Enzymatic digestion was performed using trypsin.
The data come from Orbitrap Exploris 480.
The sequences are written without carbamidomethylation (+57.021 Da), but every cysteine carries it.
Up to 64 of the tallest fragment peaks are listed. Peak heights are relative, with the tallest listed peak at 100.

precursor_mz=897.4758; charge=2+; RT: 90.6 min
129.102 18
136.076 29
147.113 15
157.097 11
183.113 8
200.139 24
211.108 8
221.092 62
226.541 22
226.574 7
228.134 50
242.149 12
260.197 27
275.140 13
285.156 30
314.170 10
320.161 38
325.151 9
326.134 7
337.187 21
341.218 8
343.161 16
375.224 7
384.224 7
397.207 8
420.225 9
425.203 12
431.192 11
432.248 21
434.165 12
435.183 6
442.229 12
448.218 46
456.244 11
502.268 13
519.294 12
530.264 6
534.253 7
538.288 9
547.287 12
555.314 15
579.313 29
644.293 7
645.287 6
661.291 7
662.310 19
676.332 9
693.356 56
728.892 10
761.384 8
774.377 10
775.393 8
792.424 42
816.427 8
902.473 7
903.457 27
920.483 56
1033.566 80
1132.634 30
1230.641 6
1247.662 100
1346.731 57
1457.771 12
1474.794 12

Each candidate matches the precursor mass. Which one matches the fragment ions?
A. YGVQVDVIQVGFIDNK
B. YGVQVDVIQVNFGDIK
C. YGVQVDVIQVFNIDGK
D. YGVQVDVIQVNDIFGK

Selected: B, YGVQVDVIQVNFGDIK.

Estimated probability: 0.99
Marked peaks:
147.11: y1
260.20: y2
375.22: y3
432.25: y4
579.31: y5
693.36: y6
792.42: y7
920.48: y8
1033.57: y9
1132.63: y10
1247.66: y11
1346.73: y12
1474.79: y13
221.09: b2
320.16: b3
448.22: b4
547.29: b5
662.31: b6
761.38: b7
129.10: y1-H2O
676.33: y6-NH3
775.39: y7-NH3
902.47: y8-H2O
903.46: y8-NH3
1230.64: y11-NH3
1457.77: y13-NH3
728.89: y13-H2O²⁺
431.19: b4-NH3
530.26: b5-NH3
645.29: b6-NH3
420.23: a4
519.29: a5
157.10: int GV
200.14: int VQ-CO
228.13: int VQ
242.15: int IQ
285.16: int GVQ
314.17: int VDV
341.22: int VIQ
343.16: int QVD
384.22: int GVQV
434.17: int NFGD
442.23: int VQVD
456.24: int DVIQ
136.08: immonium Y